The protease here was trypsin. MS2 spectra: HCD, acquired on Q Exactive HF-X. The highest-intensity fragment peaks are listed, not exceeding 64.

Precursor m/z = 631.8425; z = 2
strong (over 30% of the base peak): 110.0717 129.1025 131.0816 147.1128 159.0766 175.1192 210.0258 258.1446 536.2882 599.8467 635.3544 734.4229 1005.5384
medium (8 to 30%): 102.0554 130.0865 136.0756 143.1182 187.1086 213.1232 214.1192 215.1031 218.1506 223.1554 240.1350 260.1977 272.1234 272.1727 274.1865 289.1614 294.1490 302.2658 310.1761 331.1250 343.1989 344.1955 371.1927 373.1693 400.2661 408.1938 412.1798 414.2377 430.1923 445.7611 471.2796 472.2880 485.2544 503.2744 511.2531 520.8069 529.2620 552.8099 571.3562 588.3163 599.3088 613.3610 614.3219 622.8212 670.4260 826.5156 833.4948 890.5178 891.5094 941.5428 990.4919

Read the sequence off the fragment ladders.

The precursor at m/z 631.8425 with charge 2+ has a neutral mass of 1261.670 Da.

Stepping through the y ions from the C-terminus, beginning from water plus a proton (19.018):
y1 147.1128: +128.0950 = K
y2 294.1490: +147.0362 = M(+15.99)
y3 408.1938: +114.0448 = N
y4 536.2882: +128.0944 = K
y5 635.3544: +99.0662 = V
y6 734.4229: +99.0685 = V
y7 833.4948: +99.0719 = V
y8 890.5178: +57.0230 = G
y9 1005.5384: +115.0206 = D
From the end of the y ladder to the whole peptide (MH+): 257.14 = a gap that fits E + K, or R + T (order open)

With a proton (1.007) as the starting point, the b ladder from the N-terminus reads:
b2 159.0766: +158.0693 = a gap that fits A + S, or G + T (order open)
b3 258.1446: +99.0680 = V
b4 373.1693: +115.0247 = D
b5 430.1923: +57.0230 = G
b6 529.2620: +99.0697 = V

The steps fix (158.0693 Da)VDGVVVKNM[+15.9949]K, where a mass stands for residues that they leave open.

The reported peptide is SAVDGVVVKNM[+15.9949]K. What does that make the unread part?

Gap 158.0693 -> SA (158.069)
Whole peptide: calculated 1261.670 Da, measured 1261.670.

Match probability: 99%
Peak labels:
| m/z | ion |
|---|---|
| 159.08 | b2 |
| 129.10 | y1-18 |
| 734.42 | y6 |
| 131.08 | a2 |
| 147.11 | y1 |
| 1005.54 | y9 |
| 258.14 | b3 |
| 635.35 | y5 |
| 599.85 | p-64(2+) |
| 536.29 | y4 |
| 890.52 | y8 |
| 552.81 | y10(2+) |
| 670.43 | y6-64 |
| 941.54 | y9-64 |
| 408.19 | y3 |
| 503.27 | y9(2+) |
| 371.19 | internal VDGV |
| 272.12 | internal VDG |
| 430.19 | b5 |
| 445.76 | y8(2+) |
| 373.17 | b4 |
| 412.18 | b5-18 |
| 826.52 | y8-64 |
| 520.81 | y10-64(2+) |
| 529.26 | b6 |
| 571.36 | y5-64 |
| 130.09 | y1-17 |
| 511.25 | b6-18 |
| 294.15 | y2 |
| 472.29 | y4-64 |
| 344.20 | y3-64 |
| 215.10 | internal VD |
| 187.11 | internal VD-28 |
| 833.49 | y7 |
| 240.14 | b3-18 |